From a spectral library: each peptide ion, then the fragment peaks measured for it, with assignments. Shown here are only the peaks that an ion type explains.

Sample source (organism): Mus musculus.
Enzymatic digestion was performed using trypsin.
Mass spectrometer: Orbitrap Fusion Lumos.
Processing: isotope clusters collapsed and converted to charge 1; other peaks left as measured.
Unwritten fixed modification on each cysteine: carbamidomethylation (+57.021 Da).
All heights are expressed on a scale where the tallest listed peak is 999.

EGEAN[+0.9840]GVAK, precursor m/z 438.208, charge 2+
BEGIN PEAKS
129.10 <440> [y1-H2O]
130.09 <62> [y1-NH3]
147.11 <262> [y1]
157.10 <21> [int(GV)]
159.08 <51> [a2]
169.06 <315> [b2-H2O]
187.07 <148> [b2]
200.14 <39> [y2-H2O]
201.09 <47> [int(EA)]
218.15 <520> [y2]
298.10 <560> [b3-H2O]
317.22 <28> [y3]
343.16 <45> [int(AN[+0.9840]GV)]
369.14 <86> [b4-H2O]
374.24 <448> [y4]
489.27 <999> [y5]
541.19 <92> [b6-H2O]
560.30 <897> [y6]
671.33 <109> [y7-H2O]
689.35 <171> [y7]
746.37 <240> [y8]
END PEAKS
Match confidence: 99%

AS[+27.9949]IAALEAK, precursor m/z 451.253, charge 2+
BEGIN PEAKS
129.10 <47> [y1-H2O]
130.09 <14> [y1-NH3]
147.11 <36> [y1]
159.08 <65> [a2]
187.07 <60> [b2]
200.14 <14> [y2-H2O]
201.12 <149> [y2-NH3]
218.15 <139> [y2]
256.16 <33> [int(IAA)]
282.14 <35> [b3-H2O]
329.18 <54> [y3-H2O]
347.19 <57> [y3]
371.19 <29> [b4]
385.21 <48> [int(AALE)]
460.28 <112> [y4]
531.31 <483> [y5]
602.35 <999> [y6]
715.43 <287> [y7]
812.45 <54> [y8-H2O]
813.43 <18> [y8-NH3]
830.46 <190> [y8]
END PEAKS
Match confidence: 90%

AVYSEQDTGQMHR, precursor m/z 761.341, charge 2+
BEGIN PEAKS
110.07 <13> [immonium H]
136.08 <197> [immonium Y]
143.12 <139> [a2]
171.11 <131> [b2]
175.12 <84> [y1]
312.18 <26> [y2]
334.18 <73> [b3]
421.21 <41> [b4]
443.22 <78> [y3]
542.24 <23> [y9-H2O++]
571.27 <31> [y4]
628.30 <133> [y5]
667.28 <44> [y11-H2O++]
667.78 <29> [y11-NH3++]
729.34 <279> [y6]
752.34 <139> [prec-H2O++]
844.37 <374> [y7]
972.43 <467> [y8]
1101.47 <266> [y9]
1188.50 <753> [y10]
1347.56 <35> [b12]
1351.57 <999> [y11]
END PEAKS
Match confidence: 99%